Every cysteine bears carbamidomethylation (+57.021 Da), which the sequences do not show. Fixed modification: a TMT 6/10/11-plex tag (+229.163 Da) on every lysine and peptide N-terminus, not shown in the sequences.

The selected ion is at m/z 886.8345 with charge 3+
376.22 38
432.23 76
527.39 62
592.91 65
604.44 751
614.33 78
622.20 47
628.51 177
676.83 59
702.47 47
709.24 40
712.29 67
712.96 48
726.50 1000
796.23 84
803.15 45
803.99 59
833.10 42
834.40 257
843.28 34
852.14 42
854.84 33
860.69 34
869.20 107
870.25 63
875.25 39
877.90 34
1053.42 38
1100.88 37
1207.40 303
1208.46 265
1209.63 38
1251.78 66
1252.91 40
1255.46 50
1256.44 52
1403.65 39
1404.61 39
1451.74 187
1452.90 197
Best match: TQPKPSSAPVPGPCSSFVK
Estimated confidence: 0.99
PTMs: only the fixed ones
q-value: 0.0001
Protein: Unconventional myosin-XVI (Myo16, Q5DU14)
Measured neutral mass: 2657.482 Da
Identified fragments:
376.22 38 [y1]
432.23 76 [?]
527.39 62 [?]
592.91 65 [?]
604.44 751 [y9^2]
614.33 78 [?]
622.20 47 [y3]
628.51 177 [b8^2]
676.83 59 [b9^2]
702.47 47 [y11^2]
709.24 40 [y4]
712.29 67 [?]
712.96 48 [?]
726.50 1000 [b10^2]
796.23 84 [y5]
803.15 45 [?]
803.99 59 [?]
833.10 42 [?]
834.40 257 [?]
843.28 34 [?]
852.14 42 [?]
854.84 33 [?]
860.69 34 [?]
869.20 107 [?]
870.25 63 [?]
875.25 39 [?]
877.90 34 [?]
1053.42 38 [y7]
1100.88 37 [y17^2]
1207.40 303 [y9]
1208.46 265 [y9 13C]
1209.63 38 [?]
1251.78 66 [?]
1252.91 40 [?]
1255.46 50 [b8]
1256.44 52 [?]
1403.65 39 [y11]
1404.61 39 [y11 13C]
1451.74 187 [b10]
1452.90 197 [b10 13C]

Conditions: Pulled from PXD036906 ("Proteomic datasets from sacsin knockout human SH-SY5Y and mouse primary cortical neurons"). The sample was sourced from Mus musculus. The digest was prepared with trypsin. Note that fragmentation was by CID. The fragment scans are low resolution (about ±0.5 m/z).